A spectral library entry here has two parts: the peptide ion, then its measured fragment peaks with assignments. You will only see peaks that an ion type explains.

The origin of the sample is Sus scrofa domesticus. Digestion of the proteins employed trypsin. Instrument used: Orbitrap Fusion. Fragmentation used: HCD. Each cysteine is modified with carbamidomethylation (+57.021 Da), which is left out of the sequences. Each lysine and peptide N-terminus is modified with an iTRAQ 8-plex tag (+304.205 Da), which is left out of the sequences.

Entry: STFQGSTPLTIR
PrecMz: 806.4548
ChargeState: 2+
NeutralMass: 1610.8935
175.119 [64] <y1>; 288.204 [22] <y2>;
294.182 [12] <int(TPL-H2O)>; 312.192 [12] <int(TPL)>;
392.240 [39] <b1>; 475.278 [11] <b2-H2O>;
493.287 [13] <b2>; 582.363 [19] <y5-NH3>;
599.390 [21] <y5>; 768.411 [15] <b4>;
797.450 [11] <precursor-H2O²⁺>; 797.949 [14] <precursor-NH3²⁺>;
844.490 [35] <y8>; 972.548 [25] <y9>;
995.506 [12] <b7-H2O>; 1013.505 [10] <b7>;
1119.614 [19] <y10>; 1220.663 [28] <y11>;
1307.697 [100] <b10-NH3>
Posterior probability: 0.99

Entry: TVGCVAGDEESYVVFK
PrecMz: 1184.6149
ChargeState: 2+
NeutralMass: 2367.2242
136.076 [31] <imm(Y)>; 157.097 [8] <int(VG)>;
406.255 [78] <b1>; 433.305 [23] <y1-H2O>;
451.314 [100] <y1>; 477.327 [19] <a2>;
487.314 [21] <b2-H2O>; 505.324 [56] <b2>;
562.354 [22] <b3>; 598.382 [75] <y2>;
694.381 [26] <a4>; 697.450 [53] <y3>;
722.376 [57] <b4>; 793.451 [21] <a5>;
796.522 [16] <y4>; 821.445 [58] <b5>;
892.484 [46] <b6>; 949.504 [12] <b7>;
959.577 [8] <y5>; 1064.529 [50] <b8>;
1175.612 [8] <precursor-H2O²⁺>; 1193.585 [13] <b9>;
1304.686 [9] <y8>; 1322.621 [14] <b10>;
1391.644 [11] <b11-H2O>; 1392.642 [11] <b11-H2O 13C>;
1409.652 [14] <b11>; 1476.741 [8] <y10>;
1547.807 [8] <y11>; 1572.720 [10] <b12>;
1671.780 [9] <b13>
Posterior probability: 0.99

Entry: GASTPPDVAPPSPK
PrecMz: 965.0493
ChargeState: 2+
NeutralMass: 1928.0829
305.207 [15] <tag ion>; 310.139 [9] <int(PPD)>;
362.229 [32] <b1>; 405.271 [17] <a2>;
409.207 [10] <int(PPDV)>; 433.266 [36] <b2>;
451.314 [19] <y1>; 492.310 [6] <a3>;
502.288 [14] <b3-H2O>; 520.298 [35] <b3>;
548.366 [66] <y2>; 593.355 [19] <a4>;
603.336 [38] <b4-H2O>; 617.394 [5] <y3-H2O>;
621.347 [54] <b4>; 635.403 [13] <y3>;
654.878 [6] <y10²⁺>; 732.449 [19] <y4>;
829.504 [100] <y5>; 900.535 [10] <y6>;
930.479 [31] <b7>; 1029.543 [18] <b8>;
1100.582 [32] <b9>
Posterior probability: 0.99

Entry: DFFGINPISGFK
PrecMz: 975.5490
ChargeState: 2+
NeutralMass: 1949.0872
183.150 [6] <int(PI-CO)>; 211.145 [2] <int(PI)>;
280.167 [3] <int(PIS-H2O)>; 285.156 [3] <int(GIN)>;
298.176 [3] <int(PIS)>; 325.188 [3] <int(INP)>;
420.236 [100] <b1>; 451.314 [30] <y1>;
539.310 [19] <a2>; 567.305 [31] <b2>;
598.385 [7] <y2>; 655.405 [15] <y3>;
686.379 [17] <a3>; 714.374 [26] <b3>;
742.438 [21] <y4>; 771.396 [52] <b4>;
855.520 [3] <y5>; 856.487 [17] <a5>;
884.480 [24] <b5>; 952.576 [21] <y6>;
970.528 [5] <a6>; 980.511 [3] <b6-H2O>;
998.523 [44] <b6>; 1066.618 [8] <y7>;
1095.575 [6] <b7>; 1208.663 [5] <b8>;
1236.722 [4] <y9>
Posterior probability: 0.99